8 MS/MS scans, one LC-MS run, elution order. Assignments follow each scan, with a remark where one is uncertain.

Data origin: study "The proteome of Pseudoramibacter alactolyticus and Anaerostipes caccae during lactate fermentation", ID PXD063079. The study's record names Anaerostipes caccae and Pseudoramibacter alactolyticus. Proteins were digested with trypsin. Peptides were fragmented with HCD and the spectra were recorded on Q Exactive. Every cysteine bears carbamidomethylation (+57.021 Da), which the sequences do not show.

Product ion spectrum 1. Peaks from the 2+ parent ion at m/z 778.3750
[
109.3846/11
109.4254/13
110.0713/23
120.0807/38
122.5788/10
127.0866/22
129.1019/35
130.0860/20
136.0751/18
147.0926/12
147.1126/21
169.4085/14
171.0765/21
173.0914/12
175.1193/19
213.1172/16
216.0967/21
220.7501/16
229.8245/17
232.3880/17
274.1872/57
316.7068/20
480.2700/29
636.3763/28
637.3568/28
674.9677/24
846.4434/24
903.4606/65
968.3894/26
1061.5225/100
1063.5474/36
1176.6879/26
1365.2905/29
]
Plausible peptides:
1. TSTGFGTGGATVEDVR as its M+1 isotope 90%
Protein's organism: Anaerostipes caccae | Measured neutral mass: 1554.735 Da (M+1 peak)
Ions assigned:
[
109.3846/11 <unknown>
109.4254/13 <unknown>
110.0713/23 <unknown>
120.0807/38 <immonium F>
122.5788/10 <unknown>
127.0866/22 <unknown>
129.1019/35 <unknown>
130.0860/20 <unknown>
136.0751/18 <unknown>
147.0926/12 <unknown>
147.1126/21 <unknown>
169.4085/14 <unknown>
171.0765/21 <b2-H2O>
173.0914/12 <unknown>
175.1193/19 <y1>
213.1172/16 <unknown>
216.0967/21 <internal-GTG>
220.7501/16 <unknown>
229.8245/17 <unknown>
232.3880/17 <unknown>
274.1872/57 <y2>
316.7068/20 <unknown>
480.2700/29 <unknown>
636.3763/28 <unknown>
637.3568/28 <unknown>
674.9677/24 <unknown>
846.4434/24 <y8>
903.4606/65 <y9>
968.3894/26 <unknown>
1061.5225/100 <y11>
1063.5474/36 <unknown>
1176.6879/26 <unknown>
1365.2905/29 <unknown>
]

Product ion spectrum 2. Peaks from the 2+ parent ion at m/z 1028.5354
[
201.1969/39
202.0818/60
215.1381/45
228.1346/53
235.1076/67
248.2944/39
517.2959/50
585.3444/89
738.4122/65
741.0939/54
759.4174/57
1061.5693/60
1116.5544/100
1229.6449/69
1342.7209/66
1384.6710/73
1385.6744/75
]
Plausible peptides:
1. NSINN[+0.9840]GLLLIENDQIQEK 70%
2. NSIN[+0.9840]NGLLLIENDQIQEK 20%
Protein's organism: Anaerostipes caccae | Measured neutral mass: 2055.056 Da
Ions assigned (top candidate):
[
201.1969/39 <unknown>
202.0818/60 <b2>
215.1381/45 <unknown>
228.1346/53 <unknown>
235.1076/67 <unknown>
248.2944/39 <unknown>
517.2959/50 <y4>
585.3444/89 <unknown>
738.4122/65 <unknown>
741.0939/54 <unknown>
759.4174/57 <unknown>
1061.5693/60 <unknown>
1116.5544/100 <y9>
1229.6449/69 <y10>
1342.7209/66 <y11>
1384.6710/73 <unknown>
1385.6744/75 <unknown>
]

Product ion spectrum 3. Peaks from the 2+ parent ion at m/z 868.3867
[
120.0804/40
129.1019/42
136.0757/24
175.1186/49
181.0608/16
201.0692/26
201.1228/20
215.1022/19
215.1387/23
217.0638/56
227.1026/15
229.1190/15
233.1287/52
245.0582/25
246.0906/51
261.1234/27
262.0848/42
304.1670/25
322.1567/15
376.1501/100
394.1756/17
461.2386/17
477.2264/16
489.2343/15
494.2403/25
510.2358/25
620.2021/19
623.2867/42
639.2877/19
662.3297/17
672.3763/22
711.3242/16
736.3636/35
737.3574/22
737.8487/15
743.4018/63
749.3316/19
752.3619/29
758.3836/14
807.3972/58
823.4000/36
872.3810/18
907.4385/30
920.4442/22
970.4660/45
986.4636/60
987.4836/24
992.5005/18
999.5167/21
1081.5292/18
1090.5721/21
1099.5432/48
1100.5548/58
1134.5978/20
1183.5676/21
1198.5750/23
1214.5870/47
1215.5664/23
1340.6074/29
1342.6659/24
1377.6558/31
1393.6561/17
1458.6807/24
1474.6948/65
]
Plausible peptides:
1. M[+15.9949]NPYDLYALETAM[+31.9898]R 85%
Protein's organism: Anaerostipes caccae | Measured neutral mass: 1734.759 Da
Ions assigned:
[
120.0804/40 <unknown>
129.1019/42 <unknown>
136.0757/24 <immonium Y>
175.1186/49 <y1>
181.0608/16 <unknown>
201.0692/26 <unknown>
201.1228/20 <unknown>
215.1022/19 <unknown>
215.1387/23 <unknown>
217.0638/56 <unknown>
227.1026/15 <unknown>
229.1190/15 <unknown>
233.1287/52 <unknown>
245.0582/25 <b2-NH3>
246.0906/51 <unknown>
261.1234/27 <unknown>
262.0848/42 <b2>
304.1670/25 <unknown>
322.1567/15 <unknown>
376.1501/100 <internal-PYD>
394.1756/17 <unknown>
461.2386/17 <unknown>
477.2264/16 <unknown>
489.2343/15 <internal-PYDL>
494.2403/25 <unknown>
510.2358/25 <y4>
620.2021/19 <b5-NH3>
623.2867/42 <unknown>
639.2877/19 <y5>
662.3297/17 <unknown>
672.3763/22 <unknown>
711.3242/16 <unknown>
736.3636/35 <unknown>
737.3574/22 <unknown>
737.8487/15 <y12^2>
743.4018/63 <unknown>
749.3316/19 <unknown>
752.3619/29 <y6>
758.3836/14 <unknown>
807.3972/58 <unknown>
823.4000/36 <y7>
872.3810/18 <unknown>
907.4385/30 <unknown>
920.4442/22 <unknown>
970.4660/45 <unknown>
986.4636/60 <y8>
987.4836/24 <unknown>
992.5005/18 <unknown>
999.5167/21 <unknown>
1081.5292/18 <y9-H2O>
1090.5721/21 <unknown>
1099.5432/48 <y9>
1100.5548/58 <y9 M+1>
1134.5978/20 <unknown>
1183.5676/21 <unknown>
1198.5750/23 <unknown>
1214.5870/47 <y10>
1215.5664/23 <unknown>
1340.6074/29 <unknown>
1342.6659/24 <unknown>
1377.6558/31 <y11>
1393.6561/17 <unknown>
1458.6807/24 <unknown>
1474.6948/65 <y12>
]

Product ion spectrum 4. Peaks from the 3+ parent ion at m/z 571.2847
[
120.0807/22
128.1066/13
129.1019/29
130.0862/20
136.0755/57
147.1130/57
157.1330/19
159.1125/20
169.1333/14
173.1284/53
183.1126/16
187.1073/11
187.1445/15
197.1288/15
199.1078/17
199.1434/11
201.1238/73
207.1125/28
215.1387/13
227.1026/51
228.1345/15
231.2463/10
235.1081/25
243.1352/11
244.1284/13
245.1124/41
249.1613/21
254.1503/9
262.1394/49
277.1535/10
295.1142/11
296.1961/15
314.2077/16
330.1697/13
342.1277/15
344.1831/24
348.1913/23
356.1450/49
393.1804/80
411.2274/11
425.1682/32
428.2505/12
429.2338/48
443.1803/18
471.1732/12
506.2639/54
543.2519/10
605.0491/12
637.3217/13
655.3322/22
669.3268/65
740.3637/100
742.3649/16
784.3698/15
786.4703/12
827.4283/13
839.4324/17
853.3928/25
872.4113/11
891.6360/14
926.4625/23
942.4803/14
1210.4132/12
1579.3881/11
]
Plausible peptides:
1. VTLDPEESVAYIMDK as its M+2 isotope 99%
Protein's organism: Anaerostipes caccae | Measured neutral mass: 1710.832 Da (M+2 peak)
Ions assigned:
[
120.0807/22 <unknown>
128.1066/13 <unknown>
129.1019/29 <y1-H2O>
130.0862/20 <y1-NH3>
136.0755/57 <immonium Y>
147.1130/57 <y1>
157.1330/19 <unknown>
159.1125/20 <internal-SV-CO>
169.1333/14 <unknown>
173.1284/53 <a2>
183.1126/16 <b2-H2O>
187.1073/11 <internal-SV>
187.1445/15 <internal-TL-CO>
197.1288/15 <internal-TL-H2O>
199.1078/17 <internal-PE-CO>
199.1434/11 <unknown>
201.1238/73 <b2>
207.1125/28 <internal-AY-CO>
215.1387/13 <internal-TL>
227.1026/51 <internal-PE>
228.1345/15 <unknown>
231.2463/10 <unknown>
235.1081/25 <internal-AY>
243.1352/11 <unknown>
244.1284/13 <y2-H2O>
245.1124/41 <y2-NH3>
249.1613/21 <internal-YI-CO>
254.1503/9 <unknown>
262.1394/49 <y2>
277.1535/10 <internal-YI>
295.1142/11 <unknown>
296.1961/15 <b3-H2O>
314.2077/16 <b3>
330.1697/13 <unknown>
342.1277/15 <internal-DPE>
344.1831/24 <unknown>
348.1913/23 <internal-AYI>
356.1450/49 <internal-PEE>
393.1804/80 <y3>
411.2274/11 <b4-H2O>
425.1682/32 <unknown>
428.2505/12 <unknown>
429.2338/48 <b4>
443.1803/18 <internal-PEES>
471.1732/12 <internal-DPEE>
506.2639/54 <y4>
543.2519/10 <unknown>
605.0491/12 <unknown>
637.3217/13 <b6-H2O>
655.3322/22 <b6>
669.3268/65 <y5>
740.3637/100 <y6>
742.3649/16 <unknown>
784.3698/15 <b7>
786.4703/12 <unknown>
827.4283/13 <unknown>
839.4324/17 <y7>
853.3928/25 <b8-H2O>
872.4113/11 <unknown>
891.6360/14 <unknown>
926.4625/23 <y8>
942.4803/14 <unknown>
1210.4132/12 <unknown>
1579.3881/11 <unknown>
]

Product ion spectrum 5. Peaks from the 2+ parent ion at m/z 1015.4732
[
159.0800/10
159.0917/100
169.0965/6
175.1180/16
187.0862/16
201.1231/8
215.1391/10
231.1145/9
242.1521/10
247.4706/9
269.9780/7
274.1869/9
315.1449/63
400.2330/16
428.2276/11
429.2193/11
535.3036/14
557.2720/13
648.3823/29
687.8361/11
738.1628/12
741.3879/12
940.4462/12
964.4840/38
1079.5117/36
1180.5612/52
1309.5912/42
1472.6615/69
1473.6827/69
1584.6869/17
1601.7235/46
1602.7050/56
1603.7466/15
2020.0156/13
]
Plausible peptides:
1. GAWLEYETDSNDIFNVR as its M+1 isotope 99%
Protein's organism: Anaerostipes caccae | Measured neutral mass: 2028.932 Da (M+1 peak)
Ions assigned:
[
159.0800/10 <unknown>
159.0917/100 <immonium W>
169.0965/6 <unknown>
175.1180/16 <y1>
187.0862/16 <unknown>
201.1231/8 <unknown>
215.1391/10 <unknown>
231.1145/9 <unknown>
242.1521/10 <unknown>
247.4706/9 <unknown>
269.9780/7 <unknown>
274.1869/9 <y2>
315.1449/63 <b3>
400.2330/16 <a4>
428.2276/11 <b4>
429.2193/11 <unknown>
535.3036/14 <y4>
557.2720/13 <b5>
648.3823/29 <y5>
687.8361/11 <unknown>
738.1628/12 <unknown>
741.3879/12 <unknown>
940.4462/12 <unknown>
964.4840/38 <y8>
1079.5117/36 <y9>
1180.5612/52 <y10>
1309.5912/42 <y11>
1472.6615/69 <y12>
1473.6827/69 <unknown>
1584.6869/17 <y13-NH3>
1601.7235/46 <y13>
1602.7050/56 <unknown>
1603.7466/15 <unknown>
2020.0156/13 <unknown>
]

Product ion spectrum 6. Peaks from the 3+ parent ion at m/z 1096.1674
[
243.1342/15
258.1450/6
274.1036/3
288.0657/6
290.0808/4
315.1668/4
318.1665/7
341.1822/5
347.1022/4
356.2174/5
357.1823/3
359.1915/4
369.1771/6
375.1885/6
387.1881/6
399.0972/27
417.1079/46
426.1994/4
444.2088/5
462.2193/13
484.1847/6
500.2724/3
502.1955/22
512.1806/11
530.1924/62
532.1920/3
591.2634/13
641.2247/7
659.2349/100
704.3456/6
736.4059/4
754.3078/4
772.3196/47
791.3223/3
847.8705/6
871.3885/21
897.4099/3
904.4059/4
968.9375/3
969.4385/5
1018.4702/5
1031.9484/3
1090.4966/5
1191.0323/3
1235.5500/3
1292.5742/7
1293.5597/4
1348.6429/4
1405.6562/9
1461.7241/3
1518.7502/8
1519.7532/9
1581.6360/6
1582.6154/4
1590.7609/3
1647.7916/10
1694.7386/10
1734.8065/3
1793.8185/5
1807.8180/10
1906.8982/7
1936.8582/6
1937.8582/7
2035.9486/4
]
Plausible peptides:
1. CGSEIELVCEGPDEEAALAHATELIESGLGE as its M+1 isotope 60%
Measured neutral mass: 3285.480 Da (M+1 peak)
Ions assigned:
[
243.1342/15 <unknown>
258.1450/6 <unknown>
274.1036/3 <unknown>
288.0657/6 <unknown>
290.0808/4 <unknown>
315.1668/4 <unknown>
318.1665/7 <y3>
341.1822/5 <unknown>
347.1022/4 <unknown>
356.2174/5 <unknown>
357.1823/3 <unknown>
359.1915/4 <unknown>
369.1771/6 <unknown>
375.1885/6 <y4>
387.1881/6 <unknown>
399.0972/27 <unknown>
417.1079/46 <unknown>
426.1994/4 <unknown>
444.2088/5 <y5-H2O>
462.2193/13 <y5>
484.1847/6 <unknown>
500.2724/3 <unknown>
502.1955/22 <unknown>
512.1806/11 <unknown>
530.1924/62 <unknown>
532.1920/3 <unknown>
591.2634/13 <y6>
641.2247/7 <unknown>
659.2349/100 <unknown>
704.3456/6 <y7>
736.4059/4 <unknown>
754.3078/4 <unknown>
772.3196/47 <unknown>
791.3223/3 <unknown>
847.8705/6 <unknown>
871.3885/21 <unknown>
897.4099/3 <unknown>
904.4059/4 <unknown>
968.9375/3 <unknown>
969.4385/5 <unknown>
1018.4702/5 <unknown>
1031.9484/3 <unknown>
1090.4966/5 <unknown>
1191.0323/3 <unknown>
1235.5500/3 <unknown>
1292.5742/7 <unknown>
1293.5597/4 <unknown>
1348.6429/4 <unknown>
1405.6562/9 <unknown>
1461.7241/3 <unknown>
1518.7502/8 <unknown>
1519.7532/9 <unknown>
1581.6360/6 <unknown>
1582.6154/4 <unknown>
1590.7609/3 <unknown>
1647.7916/10 <unknown>
1694.7386/10 <unknown>
1734.8065/3 <unknown>
1793.8185/5 <unknown>
1807.8180/10 <unknown>
1906.8982/7 <unknown>
1936.8582/6 <unknown>
1937.8582/7 <unknown>
2035.9486/4 <unknown>
]

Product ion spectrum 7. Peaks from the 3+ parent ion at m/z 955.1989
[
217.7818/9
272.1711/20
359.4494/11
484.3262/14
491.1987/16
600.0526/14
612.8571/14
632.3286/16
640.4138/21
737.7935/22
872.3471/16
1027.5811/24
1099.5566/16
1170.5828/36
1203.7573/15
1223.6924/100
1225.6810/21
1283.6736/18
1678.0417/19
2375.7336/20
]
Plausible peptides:
1. LFEENPGQIAALIIEPVAANMGVVLPR as its M+2 isotope 90%
Protein's organism: Anaerostipes caccae | Measured neutral mass: 2862.575 Da (M+2 peak)
Ions assigned:
[
217.7818/9 <unknown>
272.1711/20 <y2>
359.4494/11 <unknown>
484.3262/14 <y4>
491.1987/16 <unknown>
600.0526/14 <unknown>
612.8571/14 <unknown>
632.3286/16 <unknown>
640.4138/21 <y6>
737.7935/22 <unknown>
872.3471/16 <unknown>
1027.5811/24 <y10>
1099.5566/16 <b10>
1170.5828/36 <b11>
1203.7573/15 <unknown>
1223.6924/100 <y12>
1225.6810/21 <unknown>
1283.6736/18 <b12>
1678.0417/19 <unknown>
2375.7336/20 <unknown>
]

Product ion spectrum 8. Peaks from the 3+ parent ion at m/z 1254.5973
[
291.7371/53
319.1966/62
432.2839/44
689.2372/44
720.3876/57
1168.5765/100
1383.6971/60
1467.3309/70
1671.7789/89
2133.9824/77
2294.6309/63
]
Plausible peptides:
1. LFNYYGAADAESVIIAM[+15.9949]GSVCETIDETIDYLTAK as its M+2 isotope 55%
2. LFN[+0.9840]YYGAADAESVIIAM[+15.9949]GSVCETIDETIDYLTAK as its M+1 isotope 5%
The 1 Da shift has two readings: isotope or deamidation.
Measured neutral mass: 3760.770 Da (M+2 peak)
Ions assigned (top candidate):
[
291.7371/53 <unknown>
319.1966/62 <y3>
432.2839/44 <y4>
689.2372/44 <unknown>
720.3876/57 <unknown>
1168.5765/100 <y10>
1383.6971/60 <unknown>
1467.3309/70 <unknown>
1671.7789/89 <y14>
2133.9824/77 <unknown>
2294.6309/63 <unknown>
]